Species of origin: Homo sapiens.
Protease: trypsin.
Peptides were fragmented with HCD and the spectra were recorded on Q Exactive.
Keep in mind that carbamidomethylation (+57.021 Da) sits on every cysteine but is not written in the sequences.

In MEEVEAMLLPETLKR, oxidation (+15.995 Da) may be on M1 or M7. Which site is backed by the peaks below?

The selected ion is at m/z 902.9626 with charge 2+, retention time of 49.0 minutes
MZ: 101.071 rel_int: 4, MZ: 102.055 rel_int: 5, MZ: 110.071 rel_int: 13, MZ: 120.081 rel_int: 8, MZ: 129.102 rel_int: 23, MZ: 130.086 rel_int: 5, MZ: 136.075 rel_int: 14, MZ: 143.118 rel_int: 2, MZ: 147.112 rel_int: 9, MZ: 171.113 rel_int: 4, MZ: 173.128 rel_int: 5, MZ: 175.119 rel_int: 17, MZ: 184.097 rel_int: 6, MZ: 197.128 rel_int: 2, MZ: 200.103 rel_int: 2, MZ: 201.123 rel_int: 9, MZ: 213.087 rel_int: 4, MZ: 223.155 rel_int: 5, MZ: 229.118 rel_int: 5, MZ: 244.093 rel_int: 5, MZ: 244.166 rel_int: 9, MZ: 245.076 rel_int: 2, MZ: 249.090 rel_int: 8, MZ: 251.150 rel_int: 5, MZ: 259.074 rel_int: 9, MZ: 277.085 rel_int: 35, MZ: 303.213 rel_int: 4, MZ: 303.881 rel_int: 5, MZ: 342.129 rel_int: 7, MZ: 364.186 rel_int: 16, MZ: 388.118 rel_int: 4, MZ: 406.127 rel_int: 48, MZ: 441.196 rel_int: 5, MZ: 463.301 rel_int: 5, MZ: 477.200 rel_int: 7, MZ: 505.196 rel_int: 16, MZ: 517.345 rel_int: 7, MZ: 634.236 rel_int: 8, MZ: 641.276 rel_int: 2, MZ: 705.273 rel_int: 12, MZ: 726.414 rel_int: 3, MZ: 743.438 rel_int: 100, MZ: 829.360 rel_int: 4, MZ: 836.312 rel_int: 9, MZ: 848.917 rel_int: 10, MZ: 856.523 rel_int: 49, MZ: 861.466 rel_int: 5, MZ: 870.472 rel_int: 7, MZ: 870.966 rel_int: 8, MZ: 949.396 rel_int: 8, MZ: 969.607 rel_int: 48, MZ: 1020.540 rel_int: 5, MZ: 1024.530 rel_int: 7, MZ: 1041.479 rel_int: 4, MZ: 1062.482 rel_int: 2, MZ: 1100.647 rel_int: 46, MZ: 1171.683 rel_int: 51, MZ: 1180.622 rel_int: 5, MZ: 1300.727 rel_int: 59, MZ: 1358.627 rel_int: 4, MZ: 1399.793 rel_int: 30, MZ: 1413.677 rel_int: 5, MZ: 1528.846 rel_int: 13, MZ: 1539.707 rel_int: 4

Putting the modification on M1 matches b3+ at 406.127, y10+ at 1171.683 and y11+ at 1300.727; putting it on M7 does not. Site: M1. Peptide: M(ox)EEVEAMLLPETLKR.

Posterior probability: 99%
Fragment assignments: y1+ +R 175.119 | y2+ +K 303.213 | y4+ +TL 517.345 | y6+ +PE 743.438 | y7+ +L 856.523 | y8+ +L 969.607 | y9+ +M 1100.647 | y10+ +A 1171.683 | y11+ +E 1300.727 | y12+ +V 1399.793 | y13+ +E 1528.846 | b2+ +M(ox)E 277.085 | b3+ +E 406.127 | b4+ +V 505.196 | b5+ +E 634.236 | b6+ +A 705.273 | b7+ +M 836.312 | b8+ +L 949.396 | b9+ +L 1062.482 | y6-NH3+ 726.414 | b2-CH4SO+ 213.087 | b2-H2O+ 259.074 | b3-CH4SO+ 342.129 | b3-H2O+ 388.118 | b4-CH4SO+ 441.196 | b6-CH4SO+ 641.276 | a2+ 249.090 | a4+ 477.200 | prec-CH4SO++ 870.966 | int. EV-CO 201.123 | int. EV 229.118 | immonium E 102.055